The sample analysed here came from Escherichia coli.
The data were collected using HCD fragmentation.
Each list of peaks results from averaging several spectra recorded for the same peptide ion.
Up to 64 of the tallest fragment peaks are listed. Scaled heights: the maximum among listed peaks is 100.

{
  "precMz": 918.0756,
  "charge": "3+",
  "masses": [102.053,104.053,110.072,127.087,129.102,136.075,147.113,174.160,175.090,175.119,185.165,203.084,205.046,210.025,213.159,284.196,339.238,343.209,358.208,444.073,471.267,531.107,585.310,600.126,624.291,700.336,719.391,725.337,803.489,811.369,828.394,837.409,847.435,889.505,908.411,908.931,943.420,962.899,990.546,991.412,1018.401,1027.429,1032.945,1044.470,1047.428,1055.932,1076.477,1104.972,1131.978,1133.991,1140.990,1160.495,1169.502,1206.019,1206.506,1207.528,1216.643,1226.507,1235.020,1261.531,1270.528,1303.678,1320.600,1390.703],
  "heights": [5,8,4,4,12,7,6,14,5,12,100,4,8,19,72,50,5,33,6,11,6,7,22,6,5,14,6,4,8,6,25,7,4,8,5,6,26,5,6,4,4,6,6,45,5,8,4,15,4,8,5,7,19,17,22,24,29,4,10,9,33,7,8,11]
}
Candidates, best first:
1. LVAMGGIGHTSC(+305.07)LYTDQDNQPAR, confident
PTMs: glutathionylation on C12
Formula: C112H178N34O41S3
Theoretical neutral mass: 2751.2051 Da
Matched intensity: 65%
Order taken from the database: L1-V2, G6-I7, H9-L13, P21-A22
Annotated peaks: 185.17 -> a2 | 213.16 -> b2 | 284.20 -> b3 | 1044.47 -> y9 | 343.21 -> y3 | 1270.53 -> y21^2 | 943.42 -> y8 | 828.39 -> y7 | 1207.53 -> y10 | 585.31 -> y5 | 1169.50 -> y19^2 | 700.34 -> y6 | 175.12 -> y1 | 1235.02 -> y20^2 | 1261.53 -> y21-H2O^2 | 1055.93 -> y16^2 | 104.05 -> M immonium | 136.08 -> Y immonium | 1160.50 -> y19-H2O^2 | 471.27 -> y4 | 811.37 -> y7-NH3 | 1027.43 -> y15^2 | 175.09 -> int. AM-CO | 1140.99 -> y18^2 | 1226.51 -> y20-NH3^2 | 110.07 -> H immonium | 1131.98 -> y18-H2O^2 | 203.08 -> int. AM